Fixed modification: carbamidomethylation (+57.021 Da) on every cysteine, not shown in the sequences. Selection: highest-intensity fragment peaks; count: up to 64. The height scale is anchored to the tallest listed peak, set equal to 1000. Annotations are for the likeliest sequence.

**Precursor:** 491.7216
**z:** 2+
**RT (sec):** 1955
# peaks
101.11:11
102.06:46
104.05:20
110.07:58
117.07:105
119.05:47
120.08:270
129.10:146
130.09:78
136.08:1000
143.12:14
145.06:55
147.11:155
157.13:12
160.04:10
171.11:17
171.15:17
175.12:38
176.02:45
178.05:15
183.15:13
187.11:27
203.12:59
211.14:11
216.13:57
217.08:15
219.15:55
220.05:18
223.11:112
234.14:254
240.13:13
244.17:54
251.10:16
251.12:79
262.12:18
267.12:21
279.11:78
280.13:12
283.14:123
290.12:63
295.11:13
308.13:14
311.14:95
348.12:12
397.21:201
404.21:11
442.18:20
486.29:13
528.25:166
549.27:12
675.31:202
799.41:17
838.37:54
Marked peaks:
101.11	imm. K
104.05	imm. M
117.07	a2
120.08	imm. F
129.10	y1-18
130.09	y1-17
136.08	imm. Y
145.06	b2
147.11	y1
216.13	y2-18
234.14	y2
251.12	int FM-28
267.12	int MY-28
279.11	int FM
283.14	int YF-28
290.12	b3-18
295.11	int MY
308.13	b3
311.14	int YF
397.21	y3
442.18	int YFM
528.25	y4
675.31	y5
838.37	y6
Call: GSYFMYSK
Probability correct: 0.99
Modifications: none
Chemical formula: C46H63N9O13S
Mass error: +2.1 ppm
Matched intensity: 80%
Backbone bonds with an ion: 6 of 7
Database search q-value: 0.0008
Precursor neutral mass: 981.429 Da
Cleavage: one end was not made by the enzyme
Residues the ladder does not order: G1-S2

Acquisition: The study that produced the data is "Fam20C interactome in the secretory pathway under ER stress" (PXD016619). The sample material stems from Homo sapiens. Enzyme: trypsin. MS2 spectra: HCD, acquired on Q Exactive.